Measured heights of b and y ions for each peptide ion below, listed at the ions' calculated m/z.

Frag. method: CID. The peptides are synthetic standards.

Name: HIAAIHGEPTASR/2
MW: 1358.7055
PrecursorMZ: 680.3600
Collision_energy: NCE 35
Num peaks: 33
251.150 23 b2+
262.151 1 y2+
322.187 6 b3+
330.669 1 y6++
333.188 1 y3+
359.180 1 y7++
393.224 25 b4+
415.219 1 b8++
427.709 5 y8++
434.236 1 y4+
484.251 2 y9++
506.309 41 b5+
514.270 1 b10++
519.770 3 y10++
531.289 42 y5+
549.788 6 b11++
555.289 42 y11++
593.304 1 b12++
611.831 25 y12++
643.367 36 b6+
660.331 10 y6+
700.389 8 b7+
717.353 65 y7+
829.432 27 b8+
854.411 100 y8+
926.484 1 b9+
967.496 28 y9+
1027.532 1 b10+
1038.533 24 y10+
1098.569 3 b11+
1109.570 90 y11+
1185.601 2 b12+
1222.654 4 y12+

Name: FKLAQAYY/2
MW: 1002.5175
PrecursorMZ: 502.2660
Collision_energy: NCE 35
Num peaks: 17
182.081 38 y1+
276.171 28 b2+
294.679 1 b5++
330.197 1 b6++
345.145 29 y2+
389.255 10 b3+
411.729 18 b7++
416.182 17 y3+
428.732 1 y7++
460.292 24 b4+
544.240 22 y4+
588.350 29 b5+
615.277 4 y5+
659.388 31 b6+
728.361 34 y6+
822.451 100 b7+
856.456 2 y7+

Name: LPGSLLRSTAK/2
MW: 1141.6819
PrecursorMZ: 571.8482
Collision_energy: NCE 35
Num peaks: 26
211.144 2 b2+
218.150 1 y2+
268.166 1 b3+
319.198 1 y3+
338.211 1 y6++
355.198 2 b4+
369.237 1 b7++
394.753 1 y7++
406.230 3 y4+
412.753 1 b8++
438.269 4 y8++
463.277 2 b9++
466.780 8 y9++
468.282 2 b5+
498.795 3 b10++
515.306 100 y10++
581.366 1 b6+
675.415 7 y6+
737.467 2 b7+
788.499 5 y7+
824.499 2 b8+
875.531 3 y8+
925.547 4 b9+
932.552 15 y9+
996.584 11 b10+
1029.605 2 y10+

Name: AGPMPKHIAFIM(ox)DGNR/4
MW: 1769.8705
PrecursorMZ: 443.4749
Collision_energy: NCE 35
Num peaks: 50
129.066 1 b2+
145.085 1 y2++
173.595 1 y3++
175.119 1 y1+
226.119 1 b3+
231.109 2 y4++
240.460 1 b7+++
278.155 1 b8+++
289.162 4 y2+
291.657 1 b6++
304.626 9 y5++
346.183 10 y3+
350.857 1 b10+++
357.159 2 b4+
360.187 1 b7++
361.169 1 y6++
388.551 3 b11+++
397.198 1 y10+++
416.729 13 b8++
434.703 14 y7++
437.563 1 b12+++
439.896 1 y11+++
452.247 1 b9++
461.210 47 y4+
470.221 1 y8++
472.247 1 y12+++
475.905 14 b13+++
494.913 7 b14+++
515.927 1 y13+++
525.781 18 b10++
532.927 1 b15+++
548.278 3 y14+++
567.285 1 y15+++
582.307 100 b6+
582.323 100 b11++
595.293 1 y10++
608.246 4 y5+
655.841 4 b12++
659.340 1 y11++
707.867 1 y12++
713.354 1 b13++
719.366 1 b7+
721.330 1 y6+
773.387 1 y13++
832.450 1 b8+
850.424 1 y15++
868.398 1 y7+
903.487 1 b9+
1050.555 1 b10+
1052.519 1 y9+

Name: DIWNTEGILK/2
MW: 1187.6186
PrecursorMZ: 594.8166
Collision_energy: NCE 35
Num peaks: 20
229.118 16 b2+
260.197 9 y2+
280.176 1 y5++
330.700 1 y6++
373.281 3 y3+
387.721 1 y7++
415.198 9 b3+
430.302 9 y4+
480.761 100 y8++
529.241 7 b4+
537.303 3 y9++
559.345 11 y5+
630.288 8 b5+
660.393 12 y6+
759.331 5 b6+
774.436 28 y7+
816.352 3 b7+
929.436 11 b8+
960.515 78 y8+
1042.520 10 b9+

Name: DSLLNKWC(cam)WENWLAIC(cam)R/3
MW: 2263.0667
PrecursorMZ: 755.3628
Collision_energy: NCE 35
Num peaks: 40
260.139 1 y4++
316.150 4 b3+
316.681 1 y5++
335.150 17 y2+
336.190 2 b6++
409.721 9 y6++
429.229 14 b7++
429.234 14 b4+
448.234 44 y3+
466.742 9 y7++
509.245 6 b8++
519.271 100 y4+
531.263 3 y8++
543.277 9 b5+
602.284 10 b9++
624.303 40 y9++
632.355 73 y5+
666.806 16 b10++
671.372 12 b6+
704.318 5 y10++
723.827 26 b11++
797.358 7 y11++
816.867 47 b12++
818.434 30 y6+
857.452 8 b7+
861.406 13 y12++
873.409 54 b13++
908.927 50 b14++
918.427 35 y13++
932.477 21 y7+
965.469 20 b15++
974.969 28 y14++
1017.482 15 b8+
1031.511 6 y15++
1045.485 14 b16++
1061.520 3 y8+
1203.562 3 b9+
1247.599 2 y9+
1332.604 1 b10+
1446.647 5 b11+

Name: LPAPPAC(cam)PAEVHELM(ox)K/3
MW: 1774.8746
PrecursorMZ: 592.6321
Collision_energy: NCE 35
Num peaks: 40
204.120 1 y3++
211.144 5 b2+
268.641 1 y4++
282.181 8 b3+
294.148 1 y2+
337.171 1 y5++
379.234 1 b4+
386.705 3 y6++
407.232 1 y3+
451.226 1 y7++
476.287 1 b5+
486.745 1 y8++
535.271 3 y9++
536.275 3 y4+
547.324 1 b6+
615.286 1 y10++
620.811 1 b12++
650.805 2 y11++
673.334 3 y5+
685.332 1 b13++
699.331 24 y12++
707.354 3 b7+
741.874 1 b14++
747.858 100 y13++
772.402 2 y6+
783.376 59 y14++
804.407 1 b8+
815.392 4 b15++
831.903 10 y15++
875.444 1 b9+
901.445 1 y7+
972.482 1 y8+
1004.487 2 b10+
1069.535 2 y9+
1103.555 1 b11+
1229.565 1 y10+
1240.614 1 b12+
1300.602 1 y11+
1369.657 1 b13+
1397.655 1 y12+

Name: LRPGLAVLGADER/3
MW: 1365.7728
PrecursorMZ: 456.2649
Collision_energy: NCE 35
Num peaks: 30
175.119 1 y1+
269.179 1 b5++
270.192 1 b2+
274.127 1 y5++
304.162 2 y2+
304.698 2 b6++
330.669 11 y6++
354.232 17 b7++
367.245 1 b3+
380.203 2 y7++
410.774 100 b8++
415.722 1 y8++
419.188 3 y3+
439.285 16 b9++
472.264 1 y9++
474.803 7 b10++
490.226 7 y4+
532.317 2 b11++
537.351 1 b5+
547.247 52 y5+
549.301 2 y11++
596.838 1 b12++
608.388 2 b6+
627.352 1 y12++
660.331 6 y6+
707.456 11 b7+
759.400 1 y7+
820.540 1 b8+
830.437 1 y8+
877.562 1 b9+

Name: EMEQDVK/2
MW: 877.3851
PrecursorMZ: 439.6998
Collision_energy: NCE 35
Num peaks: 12
147.113 52 y1+
245.137 8 y4++
246.181 40 y2+
261.090 21 b2+
309.658 33 y5++
361.208 100 y3+
489.267 63 y4+
518.192 19 b4+
618.309 65 y5+
633.218 50 b5+
732.287 20 b6+
749.350 8 y6+

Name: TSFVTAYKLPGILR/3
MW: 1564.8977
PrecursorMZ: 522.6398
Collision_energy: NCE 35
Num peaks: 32
175.119 1 y1+
189.087 6 b2+
201.147 1 y3++
278.184 14 y5++
288.203 1 y2+
334.726 2 y6++
336.155 3 b3+
398.774 2 y7++
401.287 1 y3+
435.224 4 b4+
449.737 5 b8++
458.309 4 y4+
480.305 6 y8++
506.279 7 b9++
515.824 6 y9++
536.271 1 b5+
554.805 1 b10++
555.361 25 y5+
566.348 17 y10++
583.316 1 b11++
607.309 1 b6+
615.882 25 y11++
639.858 1 b12++
668.445 3 y6+
689.416 100 y12++
696.400 1 b13++
732.932 9 y13++
770.372 2 b7+
796.540 1 y7+
898.467 3 b8+
959.604 1 y8+
1011.551 5 b9+

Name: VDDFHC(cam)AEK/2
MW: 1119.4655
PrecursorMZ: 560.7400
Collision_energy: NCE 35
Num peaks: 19
215.103 9 b2+
254.115 1 y4++
276.155 3 y2+
322.645 3 y5++
330.130 19 b3+
347.193 5 y3+
396.179 16 y6++
453.692 100 y7++
477.198 4 b4+
507.223 35 y4+
511.206 72 y8++
614.257 16 b5+
644.282 41 y5+
774.288 7 b6+
791.350 23 y6+
845.325 7 b7+
906.377 28 y7+
974.367 26 b8+
1021.404 9 y8+

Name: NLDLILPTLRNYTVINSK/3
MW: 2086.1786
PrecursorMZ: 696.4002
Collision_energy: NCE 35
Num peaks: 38
228.134 7 b2+
231.140 1 y4++
234.145 1 y2+
331.198 1 y6++
343.161 6 b3+
348.188 1 y3+
412.729 1 y7++
456.245 11 b4+
461.272 1 y4+
560.340 2 y5+
569.329 11 b5+
575.353 2 b10++
604.343 10 y10++
632.375 3 b11++
654.867 3 y11++
661.388 8 y6+
682.413 12 b6+
703.394 8 y12++
759.936 56 y13++
764.430 3 b13++
779.466 4 b7+
816.478 50 y14++
824.451 2 y7+
870.506 3 b15++
873.020 29 y15++
880.514 2 b8+
927.528 3 b16++
930.533 100 y16++
938.494 3 y8+
971.044 3 b17++
987.075 4 y17++
993.598 3 b9+
1094.595 4 y9+
1149.699 2 b10+
1207.679 1 y10+
1263.742 1 b11+
1405.780 1 y12+
1426.805 1 b12+